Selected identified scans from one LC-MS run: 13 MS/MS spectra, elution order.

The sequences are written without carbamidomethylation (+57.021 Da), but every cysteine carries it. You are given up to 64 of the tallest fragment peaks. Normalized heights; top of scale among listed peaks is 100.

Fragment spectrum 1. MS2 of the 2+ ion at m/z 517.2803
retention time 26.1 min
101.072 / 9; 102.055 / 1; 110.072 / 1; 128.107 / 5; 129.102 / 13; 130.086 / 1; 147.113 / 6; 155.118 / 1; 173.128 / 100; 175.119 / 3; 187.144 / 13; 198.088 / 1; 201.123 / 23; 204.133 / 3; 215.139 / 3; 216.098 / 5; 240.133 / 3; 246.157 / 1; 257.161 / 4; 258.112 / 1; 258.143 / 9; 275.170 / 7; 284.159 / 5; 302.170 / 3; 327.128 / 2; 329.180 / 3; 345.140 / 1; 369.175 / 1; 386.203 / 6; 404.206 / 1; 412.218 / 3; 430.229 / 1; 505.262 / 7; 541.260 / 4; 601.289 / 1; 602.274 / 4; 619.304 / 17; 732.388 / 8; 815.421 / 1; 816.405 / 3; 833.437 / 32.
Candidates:
#1 TVTINTEQK: 99%
Share of listed intensity explained: 91%
Observed mass: 1032.546 Da
Stretches of unproven order: T1-V2
Fragment assignments: 101.072 immonium Q | 102.055 immonium E | 129.102 y1-H2O | 130.086 y1-NH3 | 147.113 y1 | 173.128 a2 | 187.144 internal TI-CO | 198.088 internal NT-H2O | 201.123 b2 | 215.139 internal TI | 216.098 internal NT | 257.161 y2-H2O | 258.143 y2-NH3 | 275.170 y2 | 284.159 b3-H2O | 302.170 b3 | 327.128 internal NTE-H2O | 329.180 internal TIN | 345.140 internal NTE | 386.203 y3-H2O | 404.206 y3 | 430.229 internal TINT | 505.262 y4 | 601.289 y5-H2O | 602.274 y5-NH3 | 619.304 y5 | 732.388 y6 | 815.421 y7-H2O | 816.405 y7-NH3 | 833.437 y7

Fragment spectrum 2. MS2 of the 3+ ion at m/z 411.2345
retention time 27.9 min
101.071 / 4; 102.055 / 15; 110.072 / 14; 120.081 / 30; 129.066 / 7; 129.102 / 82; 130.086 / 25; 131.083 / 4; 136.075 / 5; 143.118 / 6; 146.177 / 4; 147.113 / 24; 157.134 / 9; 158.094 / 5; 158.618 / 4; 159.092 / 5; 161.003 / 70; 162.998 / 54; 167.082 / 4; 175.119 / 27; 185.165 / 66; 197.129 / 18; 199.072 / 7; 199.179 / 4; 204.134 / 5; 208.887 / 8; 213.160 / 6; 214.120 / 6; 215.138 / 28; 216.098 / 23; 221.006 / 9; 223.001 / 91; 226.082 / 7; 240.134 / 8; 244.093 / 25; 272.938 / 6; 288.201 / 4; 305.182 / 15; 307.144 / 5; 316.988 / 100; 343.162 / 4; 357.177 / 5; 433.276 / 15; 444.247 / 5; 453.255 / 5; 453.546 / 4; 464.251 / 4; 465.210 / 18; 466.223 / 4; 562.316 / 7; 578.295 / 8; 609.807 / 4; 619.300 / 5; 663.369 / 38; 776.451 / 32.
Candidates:
#1 LVNELTEKTGK: 99%
Share of listed intensity explained: 35%
Observed mass: 1230.682 Da
Stretches of unproven order: L1-V2
Fragment assignments: 102.055 immonium E | 129.102 y1-H2O | 130.086 y1-NH3 | 147.113 y1 | 185.165 a2 | 204.134 y2 | 213.160 b2 | 305.182 y3 | 343.162 internal VNE | 357.177 internal NEL | 433.276 y4 | 444.247 y8-H2O^2 | 453.255 y8^2 | 562.316 y5 | 663.369 y6 | 776.451 y7

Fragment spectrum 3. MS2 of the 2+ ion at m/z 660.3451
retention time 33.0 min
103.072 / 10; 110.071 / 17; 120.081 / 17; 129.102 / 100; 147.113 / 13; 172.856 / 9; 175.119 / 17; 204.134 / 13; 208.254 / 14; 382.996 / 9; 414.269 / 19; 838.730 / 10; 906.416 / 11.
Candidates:
#1 KLCSSCGLPLGK: 90%
Share of listed intensity explained: 61%
Observed mass: 1318.676 Da
Stretches of unproven order: K1-L8, P9-L10
Fragment assignments: 129.102 y1-H2O | 147.113 y1 | 204.134 y2 | 414.269 y4 | 906.416 b8

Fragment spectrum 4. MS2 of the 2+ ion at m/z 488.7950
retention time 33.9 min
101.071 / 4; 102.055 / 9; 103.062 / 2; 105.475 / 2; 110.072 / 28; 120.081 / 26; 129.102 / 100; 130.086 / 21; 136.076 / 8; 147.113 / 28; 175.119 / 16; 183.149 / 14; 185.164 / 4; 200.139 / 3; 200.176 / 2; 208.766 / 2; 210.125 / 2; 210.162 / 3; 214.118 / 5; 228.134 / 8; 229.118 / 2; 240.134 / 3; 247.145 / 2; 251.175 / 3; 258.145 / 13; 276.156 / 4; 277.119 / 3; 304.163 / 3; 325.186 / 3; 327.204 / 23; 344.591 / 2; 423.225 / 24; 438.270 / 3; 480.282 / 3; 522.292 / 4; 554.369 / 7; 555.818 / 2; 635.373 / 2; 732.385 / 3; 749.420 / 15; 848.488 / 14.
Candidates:
#1 KVNLVFEK: 99%
Share of listed intensity explained: 77%
Observed mass: 975.575 Da
Stretches of unproven order: none
Fragment assignments: 102.055 immonium E | 120.081 immonium F | 129.102 y1-H2O | 130.086 y1-NH3 | 147.113 y1 | 200.139 internal NL-CO | 200.176 a2 | 210.162 b2-H2O | 214.118 internal VN | 228.134 internal NL | 247.145 internal VF | 258.145 y2-H2O | 276.156 y2 | 277.119 internal FE | 325.186 b3-NH3 | 327.204 internal VNL | 423.225 y3 | 438.270 b4-NH3 | 480.282 precursor-NH3^2 | 522.292 y4 | 554.369 b5 | 635.373 y5 | 749.420 y6 | 848.488 y7

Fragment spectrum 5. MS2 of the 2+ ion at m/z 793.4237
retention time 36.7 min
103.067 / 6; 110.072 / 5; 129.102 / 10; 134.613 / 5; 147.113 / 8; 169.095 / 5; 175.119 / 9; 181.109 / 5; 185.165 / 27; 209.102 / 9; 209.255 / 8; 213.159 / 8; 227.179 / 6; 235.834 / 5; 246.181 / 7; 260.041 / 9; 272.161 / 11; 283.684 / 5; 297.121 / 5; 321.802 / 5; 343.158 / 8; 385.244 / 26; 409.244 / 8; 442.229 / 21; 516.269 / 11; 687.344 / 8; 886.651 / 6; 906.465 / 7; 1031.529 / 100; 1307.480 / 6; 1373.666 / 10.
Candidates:
#1 LVGGDIPCSGRVEVK: 90%
Share of listed intensity explained: 56%
Observed mass: 1584.833 Da
Stretches of unproven order: L1-V2, G3-D5, P7-E13
Fragment assignments: 129.102 y1-H2O | 147.113 y1 | 185.165 a2 | 213.159 b2 | 246.181 y2 | 343.158 internal GGDI | 442.229 b5 | 516.269 y9^2 | 687.344 y13^2 | 1031.529 y9

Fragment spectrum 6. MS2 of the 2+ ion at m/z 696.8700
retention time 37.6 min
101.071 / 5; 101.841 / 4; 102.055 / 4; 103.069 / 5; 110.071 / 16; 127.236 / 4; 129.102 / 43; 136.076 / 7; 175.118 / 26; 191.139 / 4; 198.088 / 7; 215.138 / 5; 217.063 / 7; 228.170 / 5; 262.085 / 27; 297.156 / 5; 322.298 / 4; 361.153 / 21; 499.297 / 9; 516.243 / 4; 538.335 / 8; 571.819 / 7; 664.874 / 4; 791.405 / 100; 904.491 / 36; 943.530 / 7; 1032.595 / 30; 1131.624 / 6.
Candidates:
#1 M[Oxidation]NVKIPENIYR: 99%
Share of listed intensity explained: 68%
Observed mass: 1391.725 Da
Stretches of unproven order: M1-N2, P6-Y10
Fragment assignments: 102.055 immonium E | 136.076 immonium Y | 175.118 y1 | 198.088 b2-CH4SO | 228.170 internal VK | 262.085 b2 | 297.156 b3-CH4SO | 361.153 b3 | 538.335 b5-CH4SO | 664.874 precursor-CH4SO^2 | 791.405 y6 | 904.491 y7 | 1032.595 y8

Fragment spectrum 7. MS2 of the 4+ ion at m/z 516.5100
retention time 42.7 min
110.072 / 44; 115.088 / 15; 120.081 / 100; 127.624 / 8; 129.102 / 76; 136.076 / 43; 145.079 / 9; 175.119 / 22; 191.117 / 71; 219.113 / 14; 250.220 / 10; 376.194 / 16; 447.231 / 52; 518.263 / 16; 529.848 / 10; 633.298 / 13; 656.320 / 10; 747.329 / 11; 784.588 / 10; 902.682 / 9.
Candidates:
#1 AFAETHIKGFTLNDAANSR: 90%
Share of listed intensity explained: 59%
Observed mass: 2062.011 Da
Stretches of unproven order: A1-F2, A3-N13, D14-A15, N17-S18
Fragment assignments: 110.072 immonium H | 120.081 immonium F | 175.119 y1 | 191.117 a2 | 219.113 b2 | 376.194 y3 | 447.231 y4 | 633.298 y6

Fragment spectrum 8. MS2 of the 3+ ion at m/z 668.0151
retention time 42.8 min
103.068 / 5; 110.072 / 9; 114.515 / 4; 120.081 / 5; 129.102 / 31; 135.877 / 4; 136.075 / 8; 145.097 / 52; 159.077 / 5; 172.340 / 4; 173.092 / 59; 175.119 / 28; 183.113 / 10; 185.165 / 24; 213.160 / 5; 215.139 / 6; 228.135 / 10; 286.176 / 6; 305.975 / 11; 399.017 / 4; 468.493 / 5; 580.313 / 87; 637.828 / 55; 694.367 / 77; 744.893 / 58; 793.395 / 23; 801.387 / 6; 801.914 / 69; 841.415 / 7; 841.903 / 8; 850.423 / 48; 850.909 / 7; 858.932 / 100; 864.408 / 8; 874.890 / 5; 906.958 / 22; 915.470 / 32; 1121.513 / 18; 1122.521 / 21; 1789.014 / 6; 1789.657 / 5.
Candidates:
#1 TALNNTLDLSNVREQASR: 90%
Share of listed intensity explained: 77%
Observed mass: 2001.023 Da
Stretches of unproven order: T1-A2, L9-S17
Fragment assignments: 145.097 a2 | 159.077 internal AS | 173.092 b2 | 175.119 y1 | 215.139 internal TL | 228.135 internal LN | 286.176 b3 | 580.313 y10^2 | 637.828 y11^2 | 694.367 y12^2 | 744.893 y13^2 | 793.395 y14-NH3^2 | 801.914 y14^2 | 850.423 y15-NH3^2 | 858.932 y15^2 | 906.958 y16-NH3^2 | 915.470 y16^2

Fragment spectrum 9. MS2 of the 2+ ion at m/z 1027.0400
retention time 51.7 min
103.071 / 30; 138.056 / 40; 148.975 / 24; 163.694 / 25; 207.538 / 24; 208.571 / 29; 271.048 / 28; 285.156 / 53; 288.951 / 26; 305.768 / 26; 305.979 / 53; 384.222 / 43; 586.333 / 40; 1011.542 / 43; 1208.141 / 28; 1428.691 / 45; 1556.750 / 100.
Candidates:
#1 GLNVIGASDQSPLQSPSNLR: 90%
Share of listed intensity explained: 49%
Observed mass: 2052.065 Da
Stretches of unproven order: G1-N3, G6-A7, S8-S11, P12-S15, P16-R20
Fragment assignments: 285.156 b3 | 384.222 b4 | 586.333 y5 | 1011.542 y9 | 1428.691 y13 | 1556.750 y15

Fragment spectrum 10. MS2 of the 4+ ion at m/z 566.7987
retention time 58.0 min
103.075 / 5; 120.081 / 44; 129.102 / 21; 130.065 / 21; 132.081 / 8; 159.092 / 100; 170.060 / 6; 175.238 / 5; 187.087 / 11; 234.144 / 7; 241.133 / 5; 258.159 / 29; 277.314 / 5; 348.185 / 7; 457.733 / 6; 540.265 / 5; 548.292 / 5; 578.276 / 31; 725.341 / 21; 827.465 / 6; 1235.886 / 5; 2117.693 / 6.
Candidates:
#1 WVKENKEVVLQWFTENSK: 90%
Share of listed intensity explained: 75%
Observed mass: 2263.166 Da
Stretches of unproven order: W1-E7, V8-W12, T14-E15, S17-K18
Fragment assignments: 120.081 immonium F | 129.102 y1-H2O | 159.092 immonium W | 234.144 y2 | 258.159 a2 | 348.185 y3 | 457.733 b7^2 | 548.292 b9-NH3^2 | 578.276 y5 | 725.341 y6

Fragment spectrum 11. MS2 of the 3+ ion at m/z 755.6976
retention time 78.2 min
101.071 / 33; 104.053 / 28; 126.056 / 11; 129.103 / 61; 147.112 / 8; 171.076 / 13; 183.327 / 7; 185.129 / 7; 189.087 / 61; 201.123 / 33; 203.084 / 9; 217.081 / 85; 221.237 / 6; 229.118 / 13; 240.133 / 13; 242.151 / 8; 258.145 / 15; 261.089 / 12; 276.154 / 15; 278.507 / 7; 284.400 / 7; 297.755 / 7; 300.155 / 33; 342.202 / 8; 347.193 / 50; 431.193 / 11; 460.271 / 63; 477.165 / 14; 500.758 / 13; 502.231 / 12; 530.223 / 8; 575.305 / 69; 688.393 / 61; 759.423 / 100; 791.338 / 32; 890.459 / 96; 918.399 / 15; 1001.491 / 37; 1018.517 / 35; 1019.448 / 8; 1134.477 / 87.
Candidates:
#1 SEMEKWVEDIQMAIDLAEK: 99%
Share of listed intensity explained: 92%
Observed mass: 2264.071 Da
Stretches of unproven order: S1-E2, M3-E4, K5-W6, V7-E8
Fragment assignments: 101.071 immonium Q | 104.053 immonium M | 129.103 y1-H2O | 147.112 y1 | 185.129 internal AI | 189.087 a2 | 201.123 internal VE-CO | 203.084 internal MA | 217.081 b2 | 229.118 internal VE | 242.151 internal IQ | 258.145 y2-H2O | 261.089 internal EM | 276.154 y2 | 300.155 internal AID | 342.202 internal IDL | 347.193 y3 | 431.193 internal MAID | 460.271 y4 | 477.165 b4 | 500.758 y9-H2O^2 | 530.223 internal WVED | 575.305 y5 | 688.393 y6 | 759.423 y7 | 791.338 b6 | 890.459 y8 | 1001.491 y9-NH3 | 1018.517 y9 | 1019.448 b8 | 1134.477 b9

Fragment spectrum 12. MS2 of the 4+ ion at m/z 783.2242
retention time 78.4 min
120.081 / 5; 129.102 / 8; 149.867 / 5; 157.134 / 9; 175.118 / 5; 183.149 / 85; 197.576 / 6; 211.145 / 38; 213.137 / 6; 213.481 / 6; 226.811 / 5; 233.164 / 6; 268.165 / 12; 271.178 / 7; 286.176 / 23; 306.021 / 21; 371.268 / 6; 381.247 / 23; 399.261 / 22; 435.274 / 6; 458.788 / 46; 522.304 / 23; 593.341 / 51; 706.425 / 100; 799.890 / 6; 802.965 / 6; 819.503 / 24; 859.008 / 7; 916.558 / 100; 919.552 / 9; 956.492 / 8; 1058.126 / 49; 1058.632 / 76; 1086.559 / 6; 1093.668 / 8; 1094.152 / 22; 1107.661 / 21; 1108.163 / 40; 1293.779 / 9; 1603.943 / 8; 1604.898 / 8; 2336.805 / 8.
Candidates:
#1 ALTLIAGSPLKIDLRPVLGEGVPILASFLR: 90%
Share of listed intensity explained: 84%
Observed mass: 3128.868 Da
Stretches of unproven order: A1-T3, I5-D13, L14-G21, F28-L29
Fragment assignments: 120.081 immonium F | 157.134 a2 | 175.118 y1 | 183.149 internal PL-CO | 211.145 internal PL | 268.165 b3-H2O | 271.178 y2-NH3 | 286.176 b3 | 371.268 a4 | 381.247 b4-H2O | 399.261 b4 | 435.274 y3 | 458.788 y8^2 | 522.304 y4 | 593.341 y5 | 706.425 y6 | 819.503 y7 | 916.558 y8 | 919.552 b10-H2O | 1058.126 b21^2 | 1058.632 b21^2 13C | 1107.661 b22^2 | 1108.163 b22^2 13C | 1293.779 b13

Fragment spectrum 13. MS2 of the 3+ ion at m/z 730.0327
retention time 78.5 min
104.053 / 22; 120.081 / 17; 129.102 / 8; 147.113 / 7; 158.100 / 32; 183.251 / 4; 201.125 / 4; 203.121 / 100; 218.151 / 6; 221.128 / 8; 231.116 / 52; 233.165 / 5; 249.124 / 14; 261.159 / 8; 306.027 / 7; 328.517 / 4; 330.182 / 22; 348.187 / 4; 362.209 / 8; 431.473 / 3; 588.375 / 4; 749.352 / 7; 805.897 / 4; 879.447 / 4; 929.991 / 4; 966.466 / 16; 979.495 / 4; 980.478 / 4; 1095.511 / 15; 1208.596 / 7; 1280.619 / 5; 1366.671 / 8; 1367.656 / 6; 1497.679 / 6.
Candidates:
#1 MVVTFLMSALESMCKELAK: 99%
Share of listed intensity explained: 83%
Observed mass: 2187.076 Da
Stretches of unproven order: M1-V2, T4-F5, S8-A9, M13-C14, K15-L17
Fragment assignments: 104.053 immonium M | 120.081 immonium F | 129.102 y1-H2O | 147.113 y1 | 201.125 y2-NH3 | 203.121 a2 | 218.151 y2 | 221.128 internal TF-CO | 231.116 b2 | 233.165 internal FL-CO | 249.124 internal TF | 261.159 internal FL | 330.182 b3 | 362.209 internal TFL | 588.375 y5 | 749.352 y13^2 | 805.897 y14^2 | 879.447 y7 | 966.466 y8 | 979.495 y17^2 | 980.478 b9 | 1095.511 y9 | 1208.596 y10 | 1366.671 y12

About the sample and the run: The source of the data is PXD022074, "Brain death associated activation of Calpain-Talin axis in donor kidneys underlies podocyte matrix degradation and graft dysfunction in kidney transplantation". The origin of the sample is Homo sapiens. Biopsies homogenised in RIPA with inhibitors; pools of five per outcome separated by SDS-PAGE, lanes cut into horizontal slices, in-gel reduction, alkylation and trypsin digestion; nano-UHPLC-MS/MS on Q Exactive HF, label-free. The sample: run type: fraction series; material: kidney cortex biopsy, pooled; fraction: gel slice 06. The digesting enzyme was trypsin. Data acquired on Q Exactive HF.